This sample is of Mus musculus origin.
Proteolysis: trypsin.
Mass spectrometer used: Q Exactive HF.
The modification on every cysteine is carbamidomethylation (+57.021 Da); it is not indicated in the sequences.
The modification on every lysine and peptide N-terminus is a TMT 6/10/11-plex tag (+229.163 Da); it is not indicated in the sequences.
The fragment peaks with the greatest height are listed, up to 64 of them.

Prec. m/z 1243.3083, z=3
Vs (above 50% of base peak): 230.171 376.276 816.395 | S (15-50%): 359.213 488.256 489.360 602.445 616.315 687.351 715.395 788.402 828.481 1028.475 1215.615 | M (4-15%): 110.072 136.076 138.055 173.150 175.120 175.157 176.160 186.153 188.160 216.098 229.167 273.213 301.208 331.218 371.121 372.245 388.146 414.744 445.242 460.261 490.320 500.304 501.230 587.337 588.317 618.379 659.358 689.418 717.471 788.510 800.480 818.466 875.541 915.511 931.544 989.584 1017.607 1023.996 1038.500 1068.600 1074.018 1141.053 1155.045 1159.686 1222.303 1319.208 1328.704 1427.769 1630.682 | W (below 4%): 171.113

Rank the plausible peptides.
{"EEQAEPDGTEEADKSAYLM(+15.99)GLNSADLLK": "99%"}

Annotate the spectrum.
376.276: y1
489.360: y2
602.445: y3
717.471: y4
788.510: y5
875.541: y6
989.584: y7
1159.686: y9
359.213: b1
488.256: b2
616.315: b3
687.351: b4
816.395: b5
1028.475: b7
1630.682: b13
1155.045: b17++
331.218: a1
460.261: a2
588.317: a3
659.358: a4
788.402: a5
171.113: int. GL
388.146: int. NSAD
136.076: Imm-Y
230.171: tag ion

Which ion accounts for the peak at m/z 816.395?
The ion observed at m/z 816.395 is b5. It represents the first 5 residues (EEQAE), charge 1+.

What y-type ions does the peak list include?
y1, y2, y3, y4, y5, y6, y7 and y9.